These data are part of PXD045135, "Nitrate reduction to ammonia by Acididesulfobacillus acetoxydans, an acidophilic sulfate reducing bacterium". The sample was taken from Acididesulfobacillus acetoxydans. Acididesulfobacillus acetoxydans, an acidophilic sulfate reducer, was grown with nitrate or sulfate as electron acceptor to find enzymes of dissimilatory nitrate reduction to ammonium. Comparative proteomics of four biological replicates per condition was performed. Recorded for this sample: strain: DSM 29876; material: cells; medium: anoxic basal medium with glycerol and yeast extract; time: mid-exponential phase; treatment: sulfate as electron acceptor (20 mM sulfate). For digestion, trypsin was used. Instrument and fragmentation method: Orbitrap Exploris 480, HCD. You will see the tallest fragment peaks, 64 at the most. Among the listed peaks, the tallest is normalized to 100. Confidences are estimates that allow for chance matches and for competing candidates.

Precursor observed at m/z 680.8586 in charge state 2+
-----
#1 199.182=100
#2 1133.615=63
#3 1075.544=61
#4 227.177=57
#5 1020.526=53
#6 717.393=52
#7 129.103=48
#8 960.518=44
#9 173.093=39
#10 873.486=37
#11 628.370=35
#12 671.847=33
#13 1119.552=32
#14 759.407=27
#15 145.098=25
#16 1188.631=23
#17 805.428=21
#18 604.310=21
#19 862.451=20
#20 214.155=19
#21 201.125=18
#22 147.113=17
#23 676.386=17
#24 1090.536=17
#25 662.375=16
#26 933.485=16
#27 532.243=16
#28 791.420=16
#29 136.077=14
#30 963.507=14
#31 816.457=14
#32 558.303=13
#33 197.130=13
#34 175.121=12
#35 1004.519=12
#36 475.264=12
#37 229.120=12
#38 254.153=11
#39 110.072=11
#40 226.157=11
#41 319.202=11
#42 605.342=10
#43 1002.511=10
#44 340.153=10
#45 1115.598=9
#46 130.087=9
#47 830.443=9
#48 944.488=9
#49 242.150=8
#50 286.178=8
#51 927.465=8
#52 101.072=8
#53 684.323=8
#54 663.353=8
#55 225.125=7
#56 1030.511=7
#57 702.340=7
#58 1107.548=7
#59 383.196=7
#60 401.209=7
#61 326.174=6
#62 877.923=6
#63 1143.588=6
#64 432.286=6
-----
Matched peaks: 175.121 y1 +R, 475.264 y4 +NVS, 604.310 y5 +E, 717.393 y6 +L, 816.457 y7 +V, 873.486 y8 +G, 960.518 y9 +S, 1075.544 y10 +D, 1188.631 y11 +L, 173.093 b2 +TA, 286.178 b3 +L, 401.209 b4 +D, 383.196 b4-18, 145.098 a2
Candidate peptides:
* TALDSGVLENVSR (confidence 99%)
Mods: none; Formula: C56H97N17O22; Monoisotopic mass: 1359.6994 Da; Precursor error: +2.4 ppm; Explained intensity: 28%; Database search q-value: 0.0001; Protein: Alanine-tRNA ligase (DEACI_2567, A0A8S0Y3H2); Protein's organism: Acididesulfobacillus acetoxydans; Precursor neutral mass: 1359.703 Da; Residues the ladder does not order: T1-A2, N10-S12
Probably mixed in: IILGTAETEIATK (2+, m/z 680.39): 147.113 y1, 227.177 b2, 319.202 y3, 432.286 y4, 662.375 y6, 791.420 y7, 963.507 y9, 1020.526 y10, 1133.615 y11